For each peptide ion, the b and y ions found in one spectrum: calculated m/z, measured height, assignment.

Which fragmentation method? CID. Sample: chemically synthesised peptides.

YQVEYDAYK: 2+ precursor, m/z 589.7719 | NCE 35
248.624, 1% <y4^2>
292.129, 73% <b2>
310.176, 3% <y2>
330.155, 1% <y5^2>
381.213, 6% <y3>
391.198, 19% <b3>
496.240, 6% <y4>
520.240, 6% <b4>
659.304, 20% <y5>
683.304, 2% <b5>
788.346, 65% <y6>
798.330, 3% <b6>
869.368, 2% <b7>
887.415, 100% <y7>
1015.473, 4% <y8>
1032.431, 3% <b8>

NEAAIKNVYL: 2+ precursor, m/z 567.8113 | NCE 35
244.093, 17% <b2>
295.165, 47% <y2>
314.177, 1% <b6^2>
315.130, 20% <b3>
371.198, 1% <b7^2>
375.231, 1% <y6^2>
386.167, 23% <b4>
394.234, 1% <y3>
420.732, 17% <b8^2>
499.251, 33% <b5>
502.264, 95% <b9^2>
508.277, 4% <y4>
510.790, 3% <y9^2>
627.346, 2% <b6>
636.372, 29% <y5>
741.389, 3% <b7>
749.456, 28% <y6>
820.493, 19% <y7>
840.457, 100% <b8>
891.530, 32% <y8>
1003.521, 22% <b9>
1020.572, 1% <y9>

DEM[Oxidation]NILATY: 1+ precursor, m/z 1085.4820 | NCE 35
354.166, 1% <y3>
392.112, 2% <b3>
467.250, 1% <y4>
506.155, 4% <b4>
580.334, 1% <y5>
619.239, 33% <b5>
694.377, 2% <y6>
732.323, 31% <b6>
803.360, 57% <b7>
841.412, 2% <y7>
904.408, 100% <b8>
970.455, 1% <y8>

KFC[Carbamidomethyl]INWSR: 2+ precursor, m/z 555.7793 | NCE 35
175.119, 2% <y1>
262.151, 4% <y2>
275.146, 1% <b4^2>
276.171, 8% <b2>
418.198, 3% <y6^2>
425.207, 1% <b6^2>
436.201, 2% <b3>
448.230, 6% <y3>
468.723, 1% <b7^2>
491.732, 6% <y7^2>
549.285, 6% <b4>
562.273, 16% <y4>
663.328, 2% <b5>
675.357, 25% <y5>
835.388, 82% <y6>
849.408, 3% <b6>
936.440, 5% <b7>
982.456, 100% <y7>

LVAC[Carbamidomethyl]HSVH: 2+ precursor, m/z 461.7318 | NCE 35
156.077, 13% <y1>
213.160, 24% <b2>
240.122, 1% <y4^2>
255.145, 1% <y2>
284.197, 5% <b3>
320.137, 3% <y5^2>
334.663, 1% <b6^2>
342.177, 7% <y3>
355.656, 79% <y6^2>
384.197, 14% <b7^2>
405.190, 26% <y7^2>
444.228, 26% <b4>
479.236, 15% <y4>
581.286, 5% <b5>
639.267, 16% <y5>
668.318, 3% <b6>
710.304, 100% <y6>
767.387, 23% <b7>
809.372, 3% <y7>